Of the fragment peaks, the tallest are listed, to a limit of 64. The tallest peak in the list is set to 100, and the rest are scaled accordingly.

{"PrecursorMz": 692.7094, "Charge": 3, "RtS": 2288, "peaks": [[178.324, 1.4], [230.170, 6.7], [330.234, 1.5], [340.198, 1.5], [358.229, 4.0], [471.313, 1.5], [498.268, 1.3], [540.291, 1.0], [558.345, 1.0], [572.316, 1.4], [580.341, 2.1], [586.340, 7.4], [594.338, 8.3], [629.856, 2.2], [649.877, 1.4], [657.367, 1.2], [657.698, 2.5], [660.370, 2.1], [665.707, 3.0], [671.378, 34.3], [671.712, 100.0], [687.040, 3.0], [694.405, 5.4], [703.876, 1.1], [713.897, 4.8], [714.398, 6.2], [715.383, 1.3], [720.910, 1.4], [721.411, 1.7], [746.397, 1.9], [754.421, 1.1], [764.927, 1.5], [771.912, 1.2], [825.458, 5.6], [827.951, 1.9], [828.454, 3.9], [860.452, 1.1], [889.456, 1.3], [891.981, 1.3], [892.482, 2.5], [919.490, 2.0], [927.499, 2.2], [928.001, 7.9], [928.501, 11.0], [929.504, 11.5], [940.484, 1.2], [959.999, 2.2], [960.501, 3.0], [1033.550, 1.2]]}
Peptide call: (tmt)-QLDEK(tmt)DAM(ox)VSQLS(-h2o)R
Match probability: 0.80
Observed mass: 2075.106 Da
Annotation:
572.316: y_5
671.378: y_6
889.456: y_8
358.229: b_1
471.313: b_2
586.340: b_3
715.383: b_4
594.338: b_6^2+
629.856: b_7^2+
860.452: b_11^2+
340.198: y_3-NH3
754.421: y_7-CH4SO
825.458: y_8-CH4SO
940.484: y_9-CH4SO
330.234: a_1
558.345: a_3
687.040: precursor-NH3^3+
230.170: intact tag

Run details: Taxon: Mus musculus. The protease used was trypsin. Data were collected on Orbitrap Fusion Lumos.